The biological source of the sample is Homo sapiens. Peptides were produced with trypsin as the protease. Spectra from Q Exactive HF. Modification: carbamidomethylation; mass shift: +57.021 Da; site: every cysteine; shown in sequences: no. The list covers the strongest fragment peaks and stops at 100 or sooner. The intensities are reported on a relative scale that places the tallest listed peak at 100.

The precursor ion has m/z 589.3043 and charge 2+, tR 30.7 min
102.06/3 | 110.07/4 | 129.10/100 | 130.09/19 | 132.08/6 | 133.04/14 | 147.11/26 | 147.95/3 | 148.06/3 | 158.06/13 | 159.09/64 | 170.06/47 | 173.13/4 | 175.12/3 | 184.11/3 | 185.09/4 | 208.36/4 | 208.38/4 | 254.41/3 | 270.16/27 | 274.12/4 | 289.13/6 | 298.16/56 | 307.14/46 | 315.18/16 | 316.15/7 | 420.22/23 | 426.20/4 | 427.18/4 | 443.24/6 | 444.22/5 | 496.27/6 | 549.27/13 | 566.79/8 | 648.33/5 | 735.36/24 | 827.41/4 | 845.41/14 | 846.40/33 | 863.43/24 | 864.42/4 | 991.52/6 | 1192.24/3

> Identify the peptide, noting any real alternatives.
WKQSVELCK [almost certain]

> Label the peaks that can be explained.
mz,ion
102.06,imm E
129.10,y1-H2O
130.09,y1-NH3
133.04,imm C(cam)
147.11,y1
159.09,imm W
274.12,internal-LC
289.13,y2-H2O
298.16,b2-NH3
307.14,y2
315.18,b2
316.15,internal-SVE
420.22,y3
443.24,b3
496.27,y8++
549.27,y4
648.33,y5
735.36,y6
845.41,y7-H2O
846.40,y7-NH3
863.43,y7
991.52,y8

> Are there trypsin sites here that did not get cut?
1 found, after K2.

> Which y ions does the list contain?
y1, y2, y3, y4, y5, y6, y7 and y8.